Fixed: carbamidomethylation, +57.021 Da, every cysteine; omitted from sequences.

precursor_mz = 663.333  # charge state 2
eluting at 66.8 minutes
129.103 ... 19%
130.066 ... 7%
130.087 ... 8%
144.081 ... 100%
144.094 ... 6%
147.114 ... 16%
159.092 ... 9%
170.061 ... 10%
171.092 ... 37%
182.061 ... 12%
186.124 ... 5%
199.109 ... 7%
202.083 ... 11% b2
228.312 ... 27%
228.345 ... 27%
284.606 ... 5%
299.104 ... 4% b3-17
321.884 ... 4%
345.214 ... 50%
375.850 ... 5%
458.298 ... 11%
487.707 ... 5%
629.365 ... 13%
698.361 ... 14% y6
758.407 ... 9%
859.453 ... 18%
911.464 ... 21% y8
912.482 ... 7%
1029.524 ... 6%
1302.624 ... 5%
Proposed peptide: SNNVNVGVGYRF (0.90)
Mods: none
Bonds covered: 3 of 11
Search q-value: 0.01
Protein's organism: Kingella kingae
Order not shown by the fragments: S1-N2, N3-V4, N5-V6, G7-F12

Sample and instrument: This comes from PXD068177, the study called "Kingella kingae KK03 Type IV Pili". The biological material was derived from Kingella kingae PYKK081. Sample conditions: strain: KK03; genotype: wild type; material: purified type IV pili; medium: chocolate agar. enzyme=trypsin. For these measurements the instrument was Orbitrap Exploris 480.